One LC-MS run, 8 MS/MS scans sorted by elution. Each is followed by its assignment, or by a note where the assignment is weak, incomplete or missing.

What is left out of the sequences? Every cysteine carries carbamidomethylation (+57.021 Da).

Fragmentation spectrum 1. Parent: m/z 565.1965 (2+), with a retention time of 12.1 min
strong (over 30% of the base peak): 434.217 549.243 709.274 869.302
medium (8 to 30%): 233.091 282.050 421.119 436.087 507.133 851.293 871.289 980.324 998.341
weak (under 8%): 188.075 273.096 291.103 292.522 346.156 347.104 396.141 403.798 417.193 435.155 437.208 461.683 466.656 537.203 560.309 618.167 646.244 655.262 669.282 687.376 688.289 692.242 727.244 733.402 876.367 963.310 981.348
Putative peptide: MECCDAMGR [secure]
Molecular formula: C40H68N14O16S4; Explained intensity: 70%; Cleavages seen: 5 of 8; Neutral mass: 1128.378 Da
Explained peaks: a2 (233.091) | y3-NH3 (346.156) | y4-NH3 (417.193) | b3 (421.119) | y4 (434.217) | y7++ (435.155) | internal CCDA (507.133) | y5 (549.243) | y6-NH3 (692.242) | y6 (709.274) | y7-H2O (851.293) | y7 (869.302) | y8 (998.341)

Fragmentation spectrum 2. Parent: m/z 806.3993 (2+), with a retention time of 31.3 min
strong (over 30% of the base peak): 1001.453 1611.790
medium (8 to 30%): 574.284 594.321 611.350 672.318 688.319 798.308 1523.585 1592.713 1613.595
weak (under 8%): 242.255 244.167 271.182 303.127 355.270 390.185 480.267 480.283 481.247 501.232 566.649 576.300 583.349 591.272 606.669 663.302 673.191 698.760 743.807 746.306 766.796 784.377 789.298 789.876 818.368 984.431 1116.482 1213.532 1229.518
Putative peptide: LGVINNPSENPSNEK [probable]
Molecular formula: C67H110N20O26; Explained intensity: 56%; Cleavages seen: 4 of 14; Neutral mass: 1610.784 Da
Explained peaks: b5-NH3 (480.283) | y9++ (501.232) | y5 (574.284) | b6-NH3 (594.321) | b6 (611.350) | y12-NH3++ (663.302) | y6 (688.319) | y9-NH3 (984.431) | y9 (1001.453) | y11 (1229.518) | parent (1611.790)

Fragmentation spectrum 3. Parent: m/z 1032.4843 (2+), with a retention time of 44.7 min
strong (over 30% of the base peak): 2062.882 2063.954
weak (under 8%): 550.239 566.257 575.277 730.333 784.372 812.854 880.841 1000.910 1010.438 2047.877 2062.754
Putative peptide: TDDGKVNCNDVLSLETQR [uncertain]
Neutral mass: 2062.954 Da
Explained peaks: b7 (730.333) | parent (2063.954)

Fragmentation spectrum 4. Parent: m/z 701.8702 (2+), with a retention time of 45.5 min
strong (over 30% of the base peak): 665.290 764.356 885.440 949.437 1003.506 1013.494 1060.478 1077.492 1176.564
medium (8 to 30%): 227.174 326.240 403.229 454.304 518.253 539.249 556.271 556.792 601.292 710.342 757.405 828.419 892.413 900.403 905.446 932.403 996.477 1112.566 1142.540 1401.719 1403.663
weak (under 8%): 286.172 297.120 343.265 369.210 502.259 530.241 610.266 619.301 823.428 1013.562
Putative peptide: ILVQGQVM(+15.99)DLDR [secure]
Molecular formula: C59H103N17O20S; Explained intensity: 66%; Cleavages seen: 8 of 11; Neutral mass: 1401.726 Da
Explained peaks: b2 (227.174) | b3 (326.240) | y3 (403.229) | b4 (454.304) | y4 (518.253) | y9-H2O++ (530.241) | y9++ (539.249) | y5-CH4SO (601.292) | y5 (665.290) | y6 (764.356) | y7-CH4SO (828.419) | y8-CH4SO (885.440) | y7 (892.413) | y8-NH3 (932.403) | y8 (949.437) | y9-CH4SO (1013.494) | y9 (1077.492) | y10-CH4SO (1112.566) | y10 (1176.564)

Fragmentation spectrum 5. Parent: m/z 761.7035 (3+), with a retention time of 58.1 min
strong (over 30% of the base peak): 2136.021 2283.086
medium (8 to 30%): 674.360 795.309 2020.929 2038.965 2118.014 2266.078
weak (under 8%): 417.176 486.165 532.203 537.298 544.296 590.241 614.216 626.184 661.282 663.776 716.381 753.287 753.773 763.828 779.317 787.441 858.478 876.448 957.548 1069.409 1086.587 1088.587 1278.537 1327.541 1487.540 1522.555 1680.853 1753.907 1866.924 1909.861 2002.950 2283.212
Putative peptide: FPGDDASYTDKEVALHYLNK [secure]
Molecular formula: C103H151N25O34; Explained intensity: 75%; Cleavages seen: 13 of 19; Neutral mass: 2282.089 Da
Explained peaks: b4 (417.176) | b5 (532.203) | y4 (537.298) | b12++ (663.776) | y5 (674.360) | y6 (787.441) | y7 (858.478) | y15++ (876.448) | y8 (957.548) | b10 (1069.409) | y9 (1086.587) | y14 (1680.853) | y16 (1866.924) | b17 (1909.861) | y18 (2038.965) | y19-H2O (2118.014) | y19 (2136.021) | parent (2283.086)

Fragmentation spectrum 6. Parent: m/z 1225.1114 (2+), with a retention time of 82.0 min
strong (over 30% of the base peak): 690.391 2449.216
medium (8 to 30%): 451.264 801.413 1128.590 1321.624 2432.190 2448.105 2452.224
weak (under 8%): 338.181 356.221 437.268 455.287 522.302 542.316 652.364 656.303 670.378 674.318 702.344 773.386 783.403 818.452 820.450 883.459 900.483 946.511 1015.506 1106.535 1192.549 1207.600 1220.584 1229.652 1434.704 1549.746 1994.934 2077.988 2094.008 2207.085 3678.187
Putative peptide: ELIVSQMVDITNCQQPAALYR [secure]
Molecular formula: C105H173N29O34S2; Explained intensity: 80%; Cleavages seen: 17 of 20; Neutral mass: 2448.208 Da
Explained peaks: y2 (338.181) | b3 (356.221) | b4-H2O (437.268) | y3 (451.264) | b4 (455.287) | y4 (522.302) | b5 (542.316) | b6-H2O (652.364) | b6 (670.378) | y6 (690.391) | b7-H2O (783.403) | b7 (801.413) | y7 (818.452) | b8-NH3 (883.459) | b8 (900.483) | y8 (946.511) | b9 (1015.506) | y9 (1106.535) | b10 (1128.590) | y10 (1220.584) | b11 (1229.652) | y11 (1321.624) | y12 (1434.704) | y13 (1549.746) | y17 (1994.934) | y18 (2094.008) | y19 (2207.085) | parent (2449.216)

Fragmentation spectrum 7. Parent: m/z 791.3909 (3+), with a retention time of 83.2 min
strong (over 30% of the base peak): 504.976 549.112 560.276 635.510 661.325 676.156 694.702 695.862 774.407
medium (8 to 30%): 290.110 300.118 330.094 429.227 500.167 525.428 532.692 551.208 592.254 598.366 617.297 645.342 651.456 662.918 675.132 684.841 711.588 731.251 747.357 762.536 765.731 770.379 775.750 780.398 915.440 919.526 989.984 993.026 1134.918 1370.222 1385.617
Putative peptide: TEYLGSYGLDVDAITLTPGSSGR [uncertain]
Neutral mass: 2371.151 Da
Explained peaks: y9-H2O++ (429.227) | y6 (560.276) | y7 (661.325) | y8 (774.407)

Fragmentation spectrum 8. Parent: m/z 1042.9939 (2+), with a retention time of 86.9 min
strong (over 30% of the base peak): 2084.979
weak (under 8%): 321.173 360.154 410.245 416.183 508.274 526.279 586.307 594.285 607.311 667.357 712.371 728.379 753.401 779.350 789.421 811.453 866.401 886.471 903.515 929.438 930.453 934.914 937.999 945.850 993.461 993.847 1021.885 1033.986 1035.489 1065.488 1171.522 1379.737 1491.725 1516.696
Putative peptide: VPDTITTWETEAFCLSSK [probable]
Molecular formula: C92H141N21O32S; Explained intensity: 69%; Cleavages seen: 6 of 17; Neutral mass: 2083.973 Da
Explained peaks: y3 (321.173) | b5-H2O (508.274) | b5 (526.279) | y5 (594.285) | b7 (728.379) | y17++ (993.461) | parent-H2O++ (1033.986) | y10 (1171.522) | b13 (1491.725) | parent (2084.979)

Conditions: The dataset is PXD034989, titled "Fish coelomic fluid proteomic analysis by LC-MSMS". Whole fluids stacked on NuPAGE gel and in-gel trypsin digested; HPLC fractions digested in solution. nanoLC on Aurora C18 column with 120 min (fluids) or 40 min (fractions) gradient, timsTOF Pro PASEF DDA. Enzyme used for proteolysis: trypsin. These spectra were measured on timsTOF Pro.